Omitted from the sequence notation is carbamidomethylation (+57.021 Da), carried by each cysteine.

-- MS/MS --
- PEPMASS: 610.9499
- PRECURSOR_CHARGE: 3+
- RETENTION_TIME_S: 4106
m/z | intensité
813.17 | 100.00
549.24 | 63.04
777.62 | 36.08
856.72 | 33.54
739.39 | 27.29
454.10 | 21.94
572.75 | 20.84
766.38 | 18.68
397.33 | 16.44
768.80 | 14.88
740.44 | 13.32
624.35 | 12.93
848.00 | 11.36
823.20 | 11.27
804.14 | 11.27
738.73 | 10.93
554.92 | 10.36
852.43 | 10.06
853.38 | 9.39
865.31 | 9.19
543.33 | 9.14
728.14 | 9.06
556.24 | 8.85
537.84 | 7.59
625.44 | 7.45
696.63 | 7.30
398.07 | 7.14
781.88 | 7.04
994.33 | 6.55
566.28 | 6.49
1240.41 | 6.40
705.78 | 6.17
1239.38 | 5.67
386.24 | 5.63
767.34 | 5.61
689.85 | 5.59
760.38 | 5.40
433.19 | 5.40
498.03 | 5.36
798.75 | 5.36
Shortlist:
1. ERYEGMVENMKSVAST (0.99)
Mods: none
Molecular formula: C75H123N21O28S2
Monoisotopic mass: 1829.8288 Da
Mass error: -0.5 ppm
Intensity explained: 46%
Backbone bonds with an ion: 9 of 15
Protein: Checkpoint signal transducer rad24 (rad24, P42656)
Location: 20-35
Species: Schizosaccharomyces pombe
Specificity: one end was not made by the enzyme
Order not fixed by the main ion series: E1-M6, K11-S12
Annotation: 433.19 = b7^2, 498.03 = b8^2, 554.92 = b9^2, 728.14 = b12^2, 766.38 = b6, 767.34 = b6+i, 768.80 = b13-NH3^2 or b13-H2O^2, 777.62 = b13^2, 804.14 = b14-H2O^2, 813.17 = b14^2, 856.72 = b15^2, 865.31 = b7, 994.33 = b8, 1239.38 = b10

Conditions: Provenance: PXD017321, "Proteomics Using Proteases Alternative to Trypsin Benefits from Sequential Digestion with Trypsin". Species: Schizosaccharomyces pombe OY26. Conditions of this sample: strain: oy26; material: whole cell lysate; extract: in-gel digest with AspN. Peptides were produced with Asp-N as the protease. MS instrument: LTQ Orbitrap Elite | fragmentation: CID. MS2 resolution: low (0.5 m/z tolerance).